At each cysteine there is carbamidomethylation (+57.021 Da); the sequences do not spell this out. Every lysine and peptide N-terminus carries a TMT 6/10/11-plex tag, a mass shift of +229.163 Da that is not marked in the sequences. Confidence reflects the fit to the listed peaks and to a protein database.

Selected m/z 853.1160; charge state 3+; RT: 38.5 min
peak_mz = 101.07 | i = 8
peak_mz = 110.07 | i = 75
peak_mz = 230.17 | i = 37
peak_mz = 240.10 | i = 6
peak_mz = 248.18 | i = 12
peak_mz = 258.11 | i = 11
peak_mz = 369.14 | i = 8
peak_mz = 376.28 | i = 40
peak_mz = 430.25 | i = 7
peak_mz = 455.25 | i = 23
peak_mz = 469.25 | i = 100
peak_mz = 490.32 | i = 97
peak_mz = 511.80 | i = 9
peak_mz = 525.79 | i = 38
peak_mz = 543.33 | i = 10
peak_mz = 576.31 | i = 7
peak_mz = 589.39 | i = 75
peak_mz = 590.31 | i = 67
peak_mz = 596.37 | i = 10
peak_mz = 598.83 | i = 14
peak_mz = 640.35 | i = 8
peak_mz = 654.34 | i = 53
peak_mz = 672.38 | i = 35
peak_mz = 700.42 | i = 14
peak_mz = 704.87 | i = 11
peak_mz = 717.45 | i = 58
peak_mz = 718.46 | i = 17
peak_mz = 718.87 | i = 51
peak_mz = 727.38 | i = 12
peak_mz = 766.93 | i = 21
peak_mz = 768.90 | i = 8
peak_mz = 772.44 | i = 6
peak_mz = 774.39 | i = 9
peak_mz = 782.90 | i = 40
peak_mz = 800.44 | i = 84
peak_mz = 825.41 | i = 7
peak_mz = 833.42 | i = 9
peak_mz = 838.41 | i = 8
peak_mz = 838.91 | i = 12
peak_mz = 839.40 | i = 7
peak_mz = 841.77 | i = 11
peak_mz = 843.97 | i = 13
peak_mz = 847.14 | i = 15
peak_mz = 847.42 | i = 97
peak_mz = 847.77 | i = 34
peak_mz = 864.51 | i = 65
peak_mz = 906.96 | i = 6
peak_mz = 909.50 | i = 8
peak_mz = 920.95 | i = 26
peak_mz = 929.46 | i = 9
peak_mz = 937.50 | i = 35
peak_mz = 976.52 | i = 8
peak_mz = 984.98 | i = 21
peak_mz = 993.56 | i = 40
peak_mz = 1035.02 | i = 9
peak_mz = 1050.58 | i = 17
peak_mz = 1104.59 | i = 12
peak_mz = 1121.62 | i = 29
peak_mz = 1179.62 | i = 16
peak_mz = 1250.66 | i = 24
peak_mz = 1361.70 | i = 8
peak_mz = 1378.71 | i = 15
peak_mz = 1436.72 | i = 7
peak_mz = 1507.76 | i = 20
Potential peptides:
1) AELEQHLEQEQEFQVNK | 99%
Modifications: only the fixed ones | Elemental formula: C106[13C]8H179N27[15N]2O37 | Mass error: +1.4 ppm | Explained intensity: 83% | Backbone bonds with an ion: 15 of 16 | Residues the ladder does not order: A1-E2
Peak identities: 376.28 is y1, 490.32 is y2, 589.39 is y3, 717.45 is y4, 864.51 is y5, 993.56 is y6, 1121.62 is y7, 1250.66 is y8, 1378.71 is y9, 1507.76 is y10, 430.25 is b2, 543.33 is b3, 672.38 is b4, 800.44 is b5, 937.50 is b6, 469.25 is b6++, 1050.58 is b7, 525.79 is b7++, 1179.62 is b8, 590.31 is b8++, 654.34 is b9++, 1436.72 is b10, 718.87 is b10++, 782.90 is b11++, 847.42 is b12++, 920.95 is b13++, 984.98 is b14++, 700.42 is y4-NH3, 1104.59 is y7-NH3, 1361.70 is y9-NH3, 774.39 is b11-NH3++, 838.41 is b12-H2O++, 838.91 is b12-NH3++, 772.44 is a5, 909.50 is a6, 240.10 is int(EQ-H2O), 258.11 is int(EQ), 101.07 is immonium Q, 110.07 is immonium H, 230.17 is cleaved tag

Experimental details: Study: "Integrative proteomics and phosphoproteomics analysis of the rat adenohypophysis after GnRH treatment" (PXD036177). Sampled organism(s): Rattus norvegicus. The sample: material: adenohypophysis; multiplexed conditions: negative control and GnRH (gonadorelin) treated. Peptides were produced with trypsin as the protease. Spectra were acquired by HCD fragmentation; the instrument was Q Exactive HF.